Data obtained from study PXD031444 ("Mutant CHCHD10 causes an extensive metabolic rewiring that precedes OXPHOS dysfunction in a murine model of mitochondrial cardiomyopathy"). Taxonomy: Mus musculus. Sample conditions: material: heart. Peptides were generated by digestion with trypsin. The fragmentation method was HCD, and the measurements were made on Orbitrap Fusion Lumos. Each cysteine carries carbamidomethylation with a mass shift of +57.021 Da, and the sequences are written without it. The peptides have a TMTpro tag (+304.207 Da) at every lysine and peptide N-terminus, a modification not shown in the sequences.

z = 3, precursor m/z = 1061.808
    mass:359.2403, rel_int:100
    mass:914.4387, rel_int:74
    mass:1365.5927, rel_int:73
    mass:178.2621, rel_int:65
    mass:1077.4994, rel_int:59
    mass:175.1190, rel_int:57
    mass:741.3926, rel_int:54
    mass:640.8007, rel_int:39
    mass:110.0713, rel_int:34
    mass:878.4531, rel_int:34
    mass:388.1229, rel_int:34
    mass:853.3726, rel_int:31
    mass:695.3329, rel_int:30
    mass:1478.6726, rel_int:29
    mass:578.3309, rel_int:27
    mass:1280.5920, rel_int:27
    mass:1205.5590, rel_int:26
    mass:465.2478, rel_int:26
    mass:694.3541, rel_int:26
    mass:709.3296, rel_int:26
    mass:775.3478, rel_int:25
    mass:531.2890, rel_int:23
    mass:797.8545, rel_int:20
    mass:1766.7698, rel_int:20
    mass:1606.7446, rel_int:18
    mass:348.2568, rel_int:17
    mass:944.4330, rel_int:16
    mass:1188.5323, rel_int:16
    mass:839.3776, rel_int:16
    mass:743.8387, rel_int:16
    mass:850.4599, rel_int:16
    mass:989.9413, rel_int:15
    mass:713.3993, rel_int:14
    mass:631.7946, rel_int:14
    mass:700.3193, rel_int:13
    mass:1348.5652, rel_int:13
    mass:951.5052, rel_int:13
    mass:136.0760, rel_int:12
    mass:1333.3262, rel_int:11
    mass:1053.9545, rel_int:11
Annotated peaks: y1 +R (175.1190); y3 +AL (359.2403); y5 +GD (531.2890); y6 +Y (694.3541); y8 +GY (914.4387); y9 +Y (1077.4994); y10 +Q (1205.5590); y11 +C (1365.5927); y12 +L (1478.6726); y13 +Q (1606.7446); y14 +C (1766.7698); b1 +C (465.2478); b2 +L (578.3309); b3 +Y (741.3926); b4 +H (878.4531); b8 (1280.5920); b8^2+ (640.8007); b9^2+ +H (709.3296); b11^2+ +CQ (853.3726); b13^2+ +LC (989.9413); b14^2+ +Q (1053.9545); y10-17 (1188.5323); y11-17 (1348.5652); b8-18^2+ (631.7946); b9-18^2+ (700.3193); a3 (713.3993); a4 (850.4599); imm. H (110.0713); imm. Y (136.0760)
Sequences that fit: {"CLYHTEGDHCQLCQYGYYGDALR": "99%"}
PTMs: only the fixed ones
Formula: C131[13C]7H200N36[15N]2O43S3
Bond coverage: 16 of 22
Neutral mass: 3182.402 Da
Order not fixed by the main ion series: T5-D8, G16-Y17, G19-D20, A21-L22